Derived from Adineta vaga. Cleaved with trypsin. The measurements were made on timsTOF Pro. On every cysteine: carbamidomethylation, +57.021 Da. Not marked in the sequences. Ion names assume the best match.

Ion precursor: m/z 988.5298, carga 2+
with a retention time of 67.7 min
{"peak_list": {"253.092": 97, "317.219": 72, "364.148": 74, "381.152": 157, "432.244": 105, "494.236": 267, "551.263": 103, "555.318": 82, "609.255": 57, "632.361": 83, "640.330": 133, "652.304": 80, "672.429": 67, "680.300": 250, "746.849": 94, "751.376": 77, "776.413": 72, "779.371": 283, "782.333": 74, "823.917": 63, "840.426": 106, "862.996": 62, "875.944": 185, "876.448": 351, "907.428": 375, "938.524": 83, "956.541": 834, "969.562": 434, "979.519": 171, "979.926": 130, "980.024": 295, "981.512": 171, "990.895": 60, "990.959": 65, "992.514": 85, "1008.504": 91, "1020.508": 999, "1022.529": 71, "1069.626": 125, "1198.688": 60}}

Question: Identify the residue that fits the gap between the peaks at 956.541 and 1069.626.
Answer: Spacing 113.085 -> leucine or isoleucine (L/I), residue mass 113.084.

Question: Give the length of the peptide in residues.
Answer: Length: 18 residues.

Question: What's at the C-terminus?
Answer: K = lysine.

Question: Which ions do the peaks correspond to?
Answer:
b2	253.092
y3	317.219
b3	381.152
y4	432.244
b4	494.236
y6	632.361
internal-PLNTVD	640.330
a6	652.304
b6	680.300
a7	751.376
b7	779.371
b8	907.428
y9-H2O	938.524
y9	956.541
parent-H2O++	979.519
parent-H2O++ iso1	980.024
a9	992.514
b9	1020.508
y10	1069.626

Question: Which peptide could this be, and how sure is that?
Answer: HDQIGEVQIPLNTVDLGK
Estimated probability: 0.99
Other candidates: none in contention

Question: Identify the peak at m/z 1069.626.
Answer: Peak at m/z 1069.626, assigned y10: the last 10 residues (IPLNTVDLGK), charge 1+.